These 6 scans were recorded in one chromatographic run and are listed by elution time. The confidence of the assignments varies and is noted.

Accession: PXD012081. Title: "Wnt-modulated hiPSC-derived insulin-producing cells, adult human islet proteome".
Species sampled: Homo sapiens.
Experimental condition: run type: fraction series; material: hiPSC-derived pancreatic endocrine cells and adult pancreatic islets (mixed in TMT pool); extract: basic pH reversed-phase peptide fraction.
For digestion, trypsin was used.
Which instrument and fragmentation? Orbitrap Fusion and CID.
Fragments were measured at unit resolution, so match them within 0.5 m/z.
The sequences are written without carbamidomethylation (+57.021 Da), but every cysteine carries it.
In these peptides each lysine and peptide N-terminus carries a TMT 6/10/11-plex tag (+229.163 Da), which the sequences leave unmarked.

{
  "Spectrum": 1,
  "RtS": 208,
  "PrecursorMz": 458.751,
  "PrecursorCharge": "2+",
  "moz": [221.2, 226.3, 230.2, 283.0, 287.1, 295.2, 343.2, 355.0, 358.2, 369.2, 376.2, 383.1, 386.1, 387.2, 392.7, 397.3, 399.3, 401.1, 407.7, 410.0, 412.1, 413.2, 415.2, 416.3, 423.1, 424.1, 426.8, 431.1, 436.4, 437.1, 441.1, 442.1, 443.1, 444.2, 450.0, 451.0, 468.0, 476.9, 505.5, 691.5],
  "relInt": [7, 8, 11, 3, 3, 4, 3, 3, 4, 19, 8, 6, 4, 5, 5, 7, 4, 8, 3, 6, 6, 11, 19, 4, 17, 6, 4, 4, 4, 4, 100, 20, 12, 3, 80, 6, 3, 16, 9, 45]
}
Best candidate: unidentified
Measured neutral mass: 915.487 Da

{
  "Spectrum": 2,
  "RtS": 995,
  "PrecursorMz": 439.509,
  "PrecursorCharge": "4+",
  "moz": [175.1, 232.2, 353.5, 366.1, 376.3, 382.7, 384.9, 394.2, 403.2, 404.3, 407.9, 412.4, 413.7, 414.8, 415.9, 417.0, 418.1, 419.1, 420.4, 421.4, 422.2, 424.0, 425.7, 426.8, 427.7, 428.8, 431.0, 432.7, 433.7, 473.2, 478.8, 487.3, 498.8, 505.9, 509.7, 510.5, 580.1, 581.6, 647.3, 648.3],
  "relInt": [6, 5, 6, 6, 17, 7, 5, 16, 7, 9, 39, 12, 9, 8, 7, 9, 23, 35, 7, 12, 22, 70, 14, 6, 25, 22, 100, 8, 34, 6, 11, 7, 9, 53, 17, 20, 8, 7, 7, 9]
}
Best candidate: unassigned
Measured neutral mass: 1754.007 Da

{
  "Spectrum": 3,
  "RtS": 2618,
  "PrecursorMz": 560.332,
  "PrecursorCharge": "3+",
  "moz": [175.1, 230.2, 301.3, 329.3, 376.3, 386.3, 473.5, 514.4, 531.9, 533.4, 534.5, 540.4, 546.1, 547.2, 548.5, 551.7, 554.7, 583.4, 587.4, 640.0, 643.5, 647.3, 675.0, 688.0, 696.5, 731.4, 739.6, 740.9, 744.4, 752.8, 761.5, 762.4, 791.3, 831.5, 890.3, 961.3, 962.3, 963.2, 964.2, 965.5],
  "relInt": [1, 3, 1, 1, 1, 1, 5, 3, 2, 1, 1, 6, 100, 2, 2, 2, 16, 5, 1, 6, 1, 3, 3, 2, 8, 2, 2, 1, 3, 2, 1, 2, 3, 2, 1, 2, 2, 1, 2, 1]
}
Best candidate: RRDHISHFILR
Confidence in the match: 60%
Lower-ranked matches: other (40%)
Measured neutral mass: 1677.974 Da
Marked peaks: y4 548.5 | y10^2+ 647.3 | b8^2+ 640.0 | b9^2+ 696.5 | a2 514.4 | p-H2O^3+ 554.7

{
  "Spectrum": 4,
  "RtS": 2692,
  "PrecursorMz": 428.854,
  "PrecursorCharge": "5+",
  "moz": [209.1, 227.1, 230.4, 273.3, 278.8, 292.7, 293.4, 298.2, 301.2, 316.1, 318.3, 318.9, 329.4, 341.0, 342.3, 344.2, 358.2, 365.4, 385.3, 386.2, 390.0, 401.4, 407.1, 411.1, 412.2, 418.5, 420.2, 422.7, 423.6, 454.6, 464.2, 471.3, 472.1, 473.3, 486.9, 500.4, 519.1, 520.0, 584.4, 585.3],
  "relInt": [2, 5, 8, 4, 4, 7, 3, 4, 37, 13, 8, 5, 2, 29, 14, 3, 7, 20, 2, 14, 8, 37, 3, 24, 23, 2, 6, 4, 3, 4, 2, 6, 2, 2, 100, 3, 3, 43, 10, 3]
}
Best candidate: none found
Measured neutral mass: 2139.234 Da

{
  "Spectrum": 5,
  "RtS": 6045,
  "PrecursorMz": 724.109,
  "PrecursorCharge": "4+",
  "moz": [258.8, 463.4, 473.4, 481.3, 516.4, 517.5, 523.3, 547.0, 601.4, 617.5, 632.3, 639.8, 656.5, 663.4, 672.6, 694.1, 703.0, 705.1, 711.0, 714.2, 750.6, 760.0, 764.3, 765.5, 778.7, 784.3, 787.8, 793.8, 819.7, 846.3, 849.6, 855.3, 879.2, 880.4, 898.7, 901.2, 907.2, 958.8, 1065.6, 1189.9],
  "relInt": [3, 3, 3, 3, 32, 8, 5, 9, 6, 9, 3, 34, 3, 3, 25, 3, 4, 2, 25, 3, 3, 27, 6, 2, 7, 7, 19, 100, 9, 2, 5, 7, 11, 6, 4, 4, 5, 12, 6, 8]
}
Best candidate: unassigned
Measured neutral mass: 2892.407 Da

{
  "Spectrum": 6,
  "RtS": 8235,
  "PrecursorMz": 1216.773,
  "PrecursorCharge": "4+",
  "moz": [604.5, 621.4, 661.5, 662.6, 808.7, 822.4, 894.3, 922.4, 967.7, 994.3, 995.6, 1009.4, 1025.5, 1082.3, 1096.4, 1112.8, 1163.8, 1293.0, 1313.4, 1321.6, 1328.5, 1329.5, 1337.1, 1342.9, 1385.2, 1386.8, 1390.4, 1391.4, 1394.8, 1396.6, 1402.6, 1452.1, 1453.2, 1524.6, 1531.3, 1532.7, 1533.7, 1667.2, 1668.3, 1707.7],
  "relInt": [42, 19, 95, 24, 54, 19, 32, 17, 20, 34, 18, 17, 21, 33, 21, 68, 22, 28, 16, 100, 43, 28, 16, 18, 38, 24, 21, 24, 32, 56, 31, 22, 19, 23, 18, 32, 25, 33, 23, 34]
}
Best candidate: no reliable match
Measured neutral mass: 4863.063 Da